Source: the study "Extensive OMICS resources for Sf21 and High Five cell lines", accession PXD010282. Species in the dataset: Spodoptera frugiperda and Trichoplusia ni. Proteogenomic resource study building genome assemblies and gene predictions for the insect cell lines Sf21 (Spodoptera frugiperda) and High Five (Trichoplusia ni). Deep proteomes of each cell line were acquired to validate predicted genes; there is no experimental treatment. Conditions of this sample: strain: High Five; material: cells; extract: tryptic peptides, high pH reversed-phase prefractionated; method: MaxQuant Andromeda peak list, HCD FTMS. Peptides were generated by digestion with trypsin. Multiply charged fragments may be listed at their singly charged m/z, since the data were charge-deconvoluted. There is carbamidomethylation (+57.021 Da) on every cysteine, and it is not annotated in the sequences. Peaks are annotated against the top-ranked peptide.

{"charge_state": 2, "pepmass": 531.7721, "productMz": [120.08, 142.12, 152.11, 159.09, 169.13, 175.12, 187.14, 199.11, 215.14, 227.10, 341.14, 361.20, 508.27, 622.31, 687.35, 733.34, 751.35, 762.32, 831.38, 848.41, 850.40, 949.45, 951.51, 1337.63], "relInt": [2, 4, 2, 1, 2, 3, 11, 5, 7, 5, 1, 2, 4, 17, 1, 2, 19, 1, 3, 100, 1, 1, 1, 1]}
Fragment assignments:
ion	m/z
Imm-F	120.08
Imm-W	159.09
y1	175.12
a2	187.14
int. TP	199.11
b2	215.14
int. PE	227.10
int. PEN	341.14
y2	361.20
y3	508.27
y4	622.31
y5-H2O	733.34
y5	751.35
y6-NH3	831.38
y6	848.41
y7	949.45
Call: LTPENFWR [0.99]
Modified residues: none | Elemental formula: C50H71N13O13 | Precursor mass error: +0.2 ppm | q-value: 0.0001 | Organism: Trichoplusia ni | Observed mass: 1061.530 Da